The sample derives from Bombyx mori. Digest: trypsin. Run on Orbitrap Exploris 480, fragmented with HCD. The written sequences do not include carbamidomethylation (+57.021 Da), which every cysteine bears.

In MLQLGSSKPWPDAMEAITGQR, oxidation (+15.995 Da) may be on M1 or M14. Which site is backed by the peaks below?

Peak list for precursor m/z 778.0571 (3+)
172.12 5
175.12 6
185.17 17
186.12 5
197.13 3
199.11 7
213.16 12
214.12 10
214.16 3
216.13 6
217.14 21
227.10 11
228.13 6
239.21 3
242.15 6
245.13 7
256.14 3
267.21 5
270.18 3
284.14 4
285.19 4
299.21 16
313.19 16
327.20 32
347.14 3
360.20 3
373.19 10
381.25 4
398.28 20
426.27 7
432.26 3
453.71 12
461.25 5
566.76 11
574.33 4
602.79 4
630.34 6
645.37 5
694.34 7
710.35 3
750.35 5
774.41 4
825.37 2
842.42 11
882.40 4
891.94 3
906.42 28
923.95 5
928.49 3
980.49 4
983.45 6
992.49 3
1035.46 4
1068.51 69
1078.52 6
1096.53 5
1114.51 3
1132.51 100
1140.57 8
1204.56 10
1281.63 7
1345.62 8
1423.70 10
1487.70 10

M14 fits b3 at 373.19, y11 at 1204.56 and y13 at 1487.70; the alternative, M1, fails to. site: M14 | peptide: MLQLGSSKPWPDAM(+15.99)EAITGQR.

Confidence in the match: confident
Fragment annotation:
| m/z | ion |
|---|---|
| 175.12 | y1 |
| 360.20 | y3 |
| 461.25 | y4 |
| 574.33 | y5 |
| 645.37 | y6 |
| 774.41 | y7 |
| 992.49 | y9 |
| 1204.56 | y11 |
| 602.79 | y11^2+ |
| 1487.70 | y13 |
| 923.95 | y17^2+ |
| 980.49 | y18^2+ |
| 245.13 | b2 |
| 373.19 | b3 |
| 630.34 | b6 |
| 928.49 | y9-64 |
| 1140.57 | y11-64 |
| 1423.70 | y13-64 |
| 891.94 | y17-64^2+ |
| 217.14 | a2 |